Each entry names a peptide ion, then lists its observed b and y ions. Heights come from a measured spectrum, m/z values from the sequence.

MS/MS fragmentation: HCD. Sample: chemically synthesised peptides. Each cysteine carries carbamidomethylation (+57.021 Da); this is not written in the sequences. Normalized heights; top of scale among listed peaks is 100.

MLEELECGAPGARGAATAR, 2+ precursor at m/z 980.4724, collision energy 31
BEGIN PEAKS
1) 175.119,81% [y1]
2) 246.156,10% [y2]
3) 374.174,28% [b3]
4) 464.260,20% [y10(2+)]
5) 499.778,11% [y11(2+)]
6) 503.217,25% [b4]
7) 528.289,17% [y12(2+)]
8) 546.299,29% [y6]
9) 608.304,100% [y13(2+)]
10) 616.301,13% [b5]
11) 672.826,7% [y14(2+)]
12) 729.368,57% [y15(2+)]
13) 745.344,10% [b6]
14) 793.889,48% [y16(2+)]
15) 858.410,20% [y17(2+)]
16) 927.512,20% [y10]
17) 1033.433,11% [b9]
18) 1414.645,10% [b13]
19) 1785.826,20% [b18]
END PEAKS

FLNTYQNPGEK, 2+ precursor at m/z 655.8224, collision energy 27
BEGIN PEAKS
1) 147.113,4% [y1]
2) 261.160,48% [b2]
3) 276.155,2% [y2]
4) 333.177,3% [y3]
5) 375.203,15% [b3]
6) 418.201,2% [y7(2+)]
7) 430.230,45% [y4]
8) 468.725,2% [y8(2+)]
9) 476.250,7% [b4]
10) 525.746,7% [y9(2+)]
11) 544.273,24% [y5]
12) 582.288,5% [y10(2+)]
13) 639.314,4% [b5]
14) 672.331,34% [y6]
15) 767.372,2% [b6]
16) 835.394,49% [y7]
17) 881.415,2% [b7]
18) 936.442,43% [y8]
19) 1050.485,100% [y9]
20) 1163.569,5% [y10]
END PEAKS

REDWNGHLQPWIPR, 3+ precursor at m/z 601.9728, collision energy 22
BEGIN PEAKS
1) 175.119,2% [y1]
2) 272.172,8% [y2]
3) 334.698,9% [y5(2+)]
4) 398.727,3% [y6(2+)]
5) 401.178,10% [b3]
6) 448.194,35% [b7(2+)]
7) 504.736,37% [b8(2+)]
8) 523.798,4% [y8(2+)]
9) 568.765,100% [b9(2+)]
10) 668.388,77% [y5]
11) 702.370,9% [y11(2+)]
12) 758.322,6% [b6]
13) 766.873,5% [b12(2+)]
14) 796.446,21% [y6]
15) 895.381,9% [b7]
16) 909.531,12% [y7]
17) 1008.465,5% [b8]
END PEAKS

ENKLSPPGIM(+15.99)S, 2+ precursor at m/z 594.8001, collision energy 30
BEGIN PEAKS
1) 106.050,1% [y1]
2) 244.093,3% [b2]
3) 253.085,53% [y2]
4) 366.169,4% [y3]
5) 372.188,5% [b3]
6) 383.708,1% [b7(2+)]
7) 412.219,2% [b8(2+)]
8) 423.191,5% [y4]
9) 468.761,6% [b9(2+)]
10) 485.272,11% [b4]
11) 520.244,22% [y5]
12) 542.279,5% [b10(2+)]
13) 572.304,38% [b5]
14) 617.296,100% [y6]
15) 669.357,3% [b6]
16) 704.328,7% [y7]
17) 766.409,2% [b7]
18) 817.412,1% [y8]
19) 823.431,11% [b8]
20) 936.515,18% [b9]
21) 945.507,2% [y9]
22) 1059.550,1% [y10]
END PEAKS

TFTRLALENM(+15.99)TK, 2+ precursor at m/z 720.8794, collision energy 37
BEGIN PEAKS
1) 147.113,47% [y1]
2) 248.160,48% [y2]
3) 249.123,19% [b2]
4) 345.700,3% [b6(2+)]
5) 350.171,2% [b3]
6) 395.196,11% [y3]
7) 402.242,2% [b7(2+)]
8) 466.764,3% [b8(2+)]
9) 506.272,29% [b4]
10) 509.239,9% [y4]
11) 597.303,3% [b10(2+)]
12) 619.356,10% [b5]
13) 690.393,43% [b6]
14) 751.365,2% [y6]
15) 803.477,51% [b7]
16) 822.403,2% [y7]
17) 932.520,100% [b8]
18) 935.487,2% [y8]
19) 1046.563,85% [b9]
20) 1193.598,3% [b10]
END PEAKS

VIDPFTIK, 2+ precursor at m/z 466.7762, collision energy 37
BEGIN PEAKS
1) 147.113,44% [y1]
2) 213.160,21% [b2]
3) 260.197,25% [y2]
4) 361.245,36% [y3]
5) 508.313,15% [y4]
6) 605.366,100% [y5]
7) 720.393,24% [y6]
8) 833.477,11% [y7]
END PEAKS

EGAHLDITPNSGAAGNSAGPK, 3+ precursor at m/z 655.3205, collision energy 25
BEGIN PEAKS
1) 147.113,6% [y1]
2) 187.071,4% [b2]
3) 244.166,22% [y2]
4) 301.187,8% [y3]
5) 351.182,8% [y8(2+)]
6) 386.701,8% [y9(2+)]
7) 458.728,8% [y11(2+)]
8) 459.256,4% [y5]
9) 524.757,14% [b10(2+)]
10) 564.276,100% [y13(2+)]
11) 568.273,21% [b11(2+)]
12) 596.783,30% [b12(2+)]
13) 614.799,15% [y14(2+)]
14) 623.278,19% [b6]
15) 630.321,79% [y7]
16) 632.302,28% [b13(2+)]
17) 667.820,6% [b14(2+)]
18) 701.358,80% [y8]
19) 736.362,23% [b7]
20) 753.353,7% [b16(2+)]
21) 772.395,26% [y9]
22) 829.416,47% [y10]
23) 837.410,94% [b8]
24) 860.898,17% [b19(2+)]
25) 916.448,21% [y11]
26) 1048.506,14% [b10]
END PEAKS

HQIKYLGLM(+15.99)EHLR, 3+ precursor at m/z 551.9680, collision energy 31
BEGIN PEAKS
1) 175.119,100% [y1]
2) 254.156,13% [b4(2+)]
3) 266.125,83% [b2]
4) 288.203,28% [y2]
5) 335.687,17% [b5(2+)]
6) 351.174,21% [y5(2+)]
7) 379.209,27% [b3]
8) 392.229,22% [b6(2+)]
9) 407.716,12% [y6(2+)]
10) 420.740,18% [b7(2+)]
11) 425.262,40% [y3]
12) 436.226,37% [y7(2+)]
13) 492.768,27% [y8(2+)]
14) 507.304,18% [b4]
15) 554.305,44% [y4]
16) 574.300,20% [y9(2+)]
17) 638.348,49% [y10(2+)]
18) 683.850,9% [b11(2+)]
19) 694.890,42% [y11(2+)]
20) 701.340,52% [y5]
21) 758.919,25% [y12(2+)]
22) 783.451,9% [b6]
23) 814.424,15% [y6]
24) 871.445,66% [y7]
25) 984.530,22% [y8]
26) 1147.593,15% [y9]
END PEAKS

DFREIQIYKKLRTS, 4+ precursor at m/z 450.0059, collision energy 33
BEGIN PEAKS
1) 106.050,5% [y1]
2) 207.098,2% [y2]
3) 210.106,3% [b3(2+)]
4) 263.103,6% [b2]
5) 274.627,9% [b4(2+)]
6) 302.692,8% [y5(2+)]
7) 331.169,3% [b5(2+)]
8) 363.199,17% [y3]
9) 366.740,33% [y6(2+)]
10) 395.198,2% [b6(2+)]
11) 417.259,3% [y10(3+)]
12) 419.204,22% [b3]
13) 441.247,1% [b10(3+)]
14) 448.272,65% [y7(2+)]
15) 476.283,51% [y4]
16) 504.814,84% [y8(2+)]
17) 512.307,52% [y12(3+)]
18) 548.246,83% [b4]
19) 561.330,43% [y13(3+)]
20) 564.658,10% [b13(3+)]
21) 568.843,37% [y9(2+)]
22) 604.378,100% [y5]
23) 625.385,4% [y10(2+)]
24) 661.330,30% [b5]
25) 689.906,2% [y11(2+)]
26) 732.473,45% [y6]
27) 789.389,11% [b6]
28) 895.536,31% [y7]
29) 1008.620,3% [y8]
END PEAKS

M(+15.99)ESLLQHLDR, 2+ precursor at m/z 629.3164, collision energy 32
BEGIN PEAKS
1) 175.119,42% [y1]
2) 277.085,70% [b2]
3) 290.146,21% [y2]
4) 364.117,29% [b3]
5) 391.219,13% [y6(2+)]
6) 403.230,25% [y3]
7) 447.761,8% [y7(2+)]
8) 477.201,14% [b4]
9) 491.277,30% [y8(2+)]
10) 540.289,66% [y4]
11) 668.347,75% [y5]
12) 781.432,98% [y6]
13) 894.516,47% [y7]
14) 981.548,100% [y8]
15) 1110.590,16% [y9]
END PEAKS